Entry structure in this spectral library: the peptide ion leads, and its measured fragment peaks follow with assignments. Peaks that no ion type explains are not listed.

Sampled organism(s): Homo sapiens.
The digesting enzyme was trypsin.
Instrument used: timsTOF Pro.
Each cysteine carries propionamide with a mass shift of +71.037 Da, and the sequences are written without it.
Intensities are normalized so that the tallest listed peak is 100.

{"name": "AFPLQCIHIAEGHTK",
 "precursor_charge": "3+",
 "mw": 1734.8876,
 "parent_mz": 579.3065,
 "ms2": [[248.16,10,"y2"],[339.20,18,"int. PLQ"],[385.22,7,"y3"],[416.20,13,"int. LQC"],[442.24,13,"y4"],[506.60,76,"y13^3+"],[513.25,19,"int. PLQC"],[555.63,8,"y14^3+"],[571.29,10,"y5"],[590.30,12,"y10^2+"],[624.32,9,"y6-18"],[626.33,17,"int. PLQCI"],[642.32,55,"y6"],[645.33,36,"y11-18^2+"],[645.81,28,"y11-17^2+"],[654.34,26,"y11^2+"],[701.87,7,"y12-18^2+"],[702.36,9,"y12-17^2+"],[710.87,48,"y12^2+"],[738.37,8,"y7-17"],[750.40,34,"y13-18^2+"],[755.41,31,"y7"],[759.40,100,"y13^2+"],[763.40,17,"int. PLQCIH"],[874.46,7,"y8-18"],[892.46,30,"y8"],[1005.55,9,"y9"],[1006.54,10,"y9 13C"]]}
Confidence: 0.99